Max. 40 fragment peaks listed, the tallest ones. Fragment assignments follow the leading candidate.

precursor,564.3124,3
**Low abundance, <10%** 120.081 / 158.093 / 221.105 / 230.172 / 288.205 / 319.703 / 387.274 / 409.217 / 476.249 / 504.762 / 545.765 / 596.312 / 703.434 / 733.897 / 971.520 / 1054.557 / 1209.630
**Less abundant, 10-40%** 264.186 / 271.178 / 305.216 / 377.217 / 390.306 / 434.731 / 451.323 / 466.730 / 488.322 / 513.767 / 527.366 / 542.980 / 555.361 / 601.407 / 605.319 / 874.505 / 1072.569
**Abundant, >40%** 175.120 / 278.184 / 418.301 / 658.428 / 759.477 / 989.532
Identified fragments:
  418.301 b1
  759.477 y7
  658.428 y6
  278.184 b2++
  989.532 y9
  175.120 y1
  1072.569 y10-CH4SO
  555.361 b2
  874.505 y8
  488.322 y4
  390.306 a1
  305.216 cleaved tag
  601.407 y5
  542.980 p-CH4SO+++
  466.730 b5++
  271.178 y2-NH3
  527.366 a2
  545.765 b7++
  1209.630 y11-CH4SO
  288.205 y2
  158.093 y1-NH3
  387.274 y3
  409.217 b4++
  971.520 y9-H2O
Putative peptide: (tmtpro)-IHM(ox)DDTGLTVLR, 0.99
Calculated monoisotopic mass: 1689.9044 Da | Measured neutral mass: 1689.915 Da

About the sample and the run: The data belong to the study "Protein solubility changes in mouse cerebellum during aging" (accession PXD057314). Taxon: Mus musculus. Sample conditions: run type: fraction series; material: cerebellum; fraction: 64. The digestion used trypsin. Instrument and fragmentation method: Orbitrap Exploris 480, HCD.